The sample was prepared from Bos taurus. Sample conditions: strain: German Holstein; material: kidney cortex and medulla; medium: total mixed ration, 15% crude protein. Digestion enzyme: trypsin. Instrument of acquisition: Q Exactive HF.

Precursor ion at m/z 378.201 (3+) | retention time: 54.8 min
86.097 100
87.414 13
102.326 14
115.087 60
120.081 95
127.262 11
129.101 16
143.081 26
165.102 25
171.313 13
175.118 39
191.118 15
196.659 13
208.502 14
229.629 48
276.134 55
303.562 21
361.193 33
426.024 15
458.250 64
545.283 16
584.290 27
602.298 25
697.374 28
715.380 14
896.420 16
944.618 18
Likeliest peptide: AAFQLGSPWR, probability 0.99
Elemental formula: C53H77N15O13 | Share of listed intensity explained: 75% | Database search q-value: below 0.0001 | Taxon: Bos taurus | Measured neutral mass: 1131.581 Da | Order taken from the database: F3-Q4
Identified fragments:
86.10: imm(L/I)
115.09: a2
120.08: imm(F)
143.08: b2
175.12: y1
229.63: y3++
276.13: FQ internal
361.19: y2
458.25: y3
545.28: y4
584.29: y5-H2O
602.30: y5
697.37: y6-H2O
715.38: y6